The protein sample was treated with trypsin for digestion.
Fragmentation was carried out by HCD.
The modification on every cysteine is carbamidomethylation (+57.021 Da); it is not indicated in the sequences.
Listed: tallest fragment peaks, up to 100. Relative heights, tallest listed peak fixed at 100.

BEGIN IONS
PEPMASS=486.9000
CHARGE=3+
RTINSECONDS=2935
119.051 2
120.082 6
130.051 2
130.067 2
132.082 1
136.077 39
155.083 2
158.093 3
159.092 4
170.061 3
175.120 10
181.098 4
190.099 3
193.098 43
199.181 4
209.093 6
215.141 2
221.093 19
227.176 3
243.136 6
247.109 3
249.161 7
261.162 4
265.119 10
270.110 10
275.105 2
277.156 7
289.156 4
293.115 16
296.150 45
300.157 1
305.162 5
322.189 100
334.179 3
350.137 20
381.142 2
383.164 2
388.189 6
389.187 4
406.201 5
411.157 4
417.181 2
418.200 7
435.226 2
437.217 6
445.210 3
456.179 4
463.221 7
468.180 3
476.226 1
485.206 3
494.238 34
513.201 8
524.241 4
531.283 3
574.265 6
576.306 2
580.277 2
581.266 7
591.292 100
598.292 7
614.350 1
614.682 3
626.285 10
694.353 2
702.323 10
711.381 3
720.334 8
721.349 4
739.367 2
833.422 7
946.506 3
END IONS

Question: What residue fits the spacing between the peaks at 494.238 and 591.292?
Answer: A difference of 97.054 is observed; it matches proline (P), residue mass 97.053.

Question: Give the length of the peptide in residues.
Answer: 12 residues long.

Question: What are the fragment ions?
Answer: 175.120 = y1+ | 322.189 = y2+ | 437.217 = y3+ | 494.238 = y4+ | 591.292 = y5+ | 296.150 = y5++ | 720.334 = y6+ | 833.422 = y7+ | 946.506 = y8+ | 221.093 = b2+ | 350.137 = b3+ | 513.201 = b4+ | 626.285 = b5+ | 739.367 = b6+ | 158.093 = y1-NH3+ | 305.162 = y2-NH3+ | 476.226 = y4-H2O+ | 574.265 = y5-NH3+ | 702.323 = y6-H2O+ | 193.098 = a2+ | 485.206 = a4+ | 598.292 = a5+ | 155.083 = int(PG) | 199.181 = int(LL-CO) | 215.141 = int(LE-CO) | 227.176 = int(LL) | 243.136 = int(LE) | 249.161 = int(YL-CO) | 265.119 = int(YQ[Deamidated]-CO) | 270.110 = int(PGD) | 277.156 = int(YL) | 293.115 = int(YQ[Deamidated]) | 406.201 = int(Q[Deamidated]YL) | 417.181 = int(PGDF) | 456.179 = int(YQ[Deamidated]Y) | 120.082 = imm. F | 136.077 = imm. Y

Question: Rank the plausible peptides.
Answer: {"GYQ[Deamidated]YLLEPGDFR": "strong"}